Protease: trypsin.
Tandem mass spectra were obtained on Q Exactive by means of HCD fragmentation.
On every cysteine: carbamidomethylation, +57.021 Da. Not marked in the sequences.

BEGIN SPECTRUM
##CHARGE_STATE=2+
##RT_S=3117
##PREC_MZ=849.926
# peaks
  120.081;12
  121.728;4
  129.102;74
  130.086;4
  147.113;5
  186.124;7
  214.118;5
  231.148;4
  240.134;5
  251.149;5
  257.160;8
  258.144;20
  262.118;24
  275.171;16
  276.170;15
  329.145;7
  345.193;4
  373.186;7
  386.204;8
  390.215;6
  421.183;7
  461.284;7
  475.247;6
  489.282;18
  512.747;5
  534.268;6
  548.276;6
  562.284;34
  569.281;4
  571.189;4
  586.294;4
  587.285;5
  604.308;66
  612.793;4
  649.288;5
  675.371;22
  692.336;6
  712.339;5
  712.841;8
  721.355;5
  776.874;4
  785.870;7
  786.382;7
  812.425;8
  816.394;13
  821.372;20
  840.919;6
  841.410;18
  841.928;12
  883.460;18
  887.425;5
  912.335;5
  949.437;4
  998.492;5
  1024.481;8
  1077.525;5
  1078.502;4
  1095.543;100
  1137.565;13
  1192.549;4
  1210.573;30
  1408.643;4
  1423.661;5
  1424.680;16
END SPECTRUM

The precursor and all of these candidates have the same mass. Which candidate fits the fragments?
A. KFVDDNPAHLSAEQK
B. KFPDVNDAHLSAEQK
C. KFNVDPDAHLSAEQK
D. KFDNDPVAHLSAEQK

C; KFNVDPDAHLSAEQK. Per candidate, the matched b and y ions number 21 for A, 22 for B, 28 for C and 21 for D.

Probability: 99%
Marked peaks: 120.08 [imm(F)], 129.10 [y1-H2O], 130.09 [y1-NH3], 147.11 [y1], 186.12 [int NV-CO], 214.12 [int NV], 251.15 [int HL], 257.16 [y2-H2O], 258.14 [y2-NH3], 262.12 [int FN], 275.17 [y2], 276.17 [b2], 329.15 [int NVD], 373.19 [b3-NH3], 386.20 [y3-H2O], 390.22 [b3], 421.18 [int PDAH], 461.28 [a4], 475.25 [y4], 489.28 [b4], 512.75 [b9++], 534.27 [int PDAHL], 548.28 [y10++], 562.28 [y5], 569.28 [b10++], 586.29 [b5-H2O], 587.29 [b5-NH3], 604.31 [b5], 612.79 [b11++], 675.37 [y6], 712.34 [y13++], 712.84 [b13++], 776.87 [b14++], 785.87 [y14++], 812.43 [y7], 816.39 [b7], 840.92 [prec-H2O++], 841.41 [prec-NH3++], 883.46 [y8], 887.43 [b8], 998.49 [y9], 1024.48 [b9], 1077.53 [y10-H2O], 1078.50 [y10-NH3], 1095.54 [y10], 1137.57 [b10], 1192.55 [y11-H2O], 1210.57 [y11], 1423.66 [y13], 1424.68 [b13]